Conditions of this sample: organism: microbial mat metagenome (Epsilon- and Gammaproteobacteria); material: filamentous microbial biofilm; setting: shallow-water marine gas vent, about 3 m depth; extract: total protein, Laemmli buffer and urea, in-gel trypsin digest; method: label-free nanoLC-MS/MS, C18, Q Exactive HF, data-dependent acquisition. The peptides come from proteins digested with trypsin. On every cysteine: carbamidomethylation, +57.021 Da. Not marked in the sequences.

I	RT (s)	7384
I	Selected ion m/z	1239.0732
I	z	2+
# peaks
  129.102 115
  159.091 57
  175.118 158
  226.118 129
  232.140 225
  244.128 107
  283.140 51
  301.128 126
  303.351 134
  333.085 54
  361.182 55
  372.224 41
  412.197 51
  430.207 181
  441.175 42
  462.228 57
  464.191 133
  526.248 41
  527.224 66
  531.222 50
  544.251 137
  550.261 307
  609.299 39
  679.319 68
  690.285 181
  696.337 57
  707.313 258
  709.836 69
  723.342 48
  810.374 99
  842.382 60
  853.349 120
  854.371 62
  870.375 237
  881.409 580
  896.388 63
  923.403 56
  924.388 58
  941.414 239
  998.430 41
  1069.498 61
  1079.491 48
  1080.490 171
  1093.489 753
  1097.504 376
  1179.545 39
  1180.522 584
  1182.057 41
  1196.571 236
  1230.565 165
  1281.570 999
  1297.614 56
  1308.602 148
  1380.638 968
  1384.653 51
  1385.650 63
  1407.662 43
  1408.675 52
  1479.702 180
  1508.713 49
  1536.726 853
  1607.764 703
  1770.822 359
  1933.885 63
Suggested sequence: DKWNYYAGVVTSPDASNFTEGR (very high)
Molecular formula: C110H157N29O37
Precursor error: +0.9 ppm
Share of listed intensity explained: 86%
Cleavages seen: 19 of 21
Observed mass: 2476.132 Da
Residues whose order the peaks leave open: D1-K2, P13-D14
Peak labels: Imm-W (159.091), y1 (175.118), b2-H2O (226.118), y2 (232.140), b2 (244.128), int WN (301.128), y3 (361.182), b3-H2O (412.197), b3 (430.207), int NYY (441.175), y4 (462.228), int WNY (464.191), b4-NH3 (527.224), b4 (544.251), y5 (609.299), a5 (679.319), b5-NH3 (690.285), b5 (707.313), y6 (723.342), y7 (810.374), a6 (842.382), b6-NH3 (853.349), b6 (870.375), y8 (881.409), b7-H2O (923.403), b7-NH3 (924.388), b7 (941.414), b8 (998.430), b9-H2O (1079.491), y10 (1093.489), b9 (1097.504), b10-NH3 (1179.545), y11 (1180.522), b10 (1196.571), prec-NH3^2 (1230.565), y12 (1281.570), b11 (1297.614), y13 (1380.638), b12 (1384.653), b12 iso1 (1385.650), y14 (1479.702), y15 (1536.726), y16 (1607.764), y17 (1770.822), y18 (1933.885)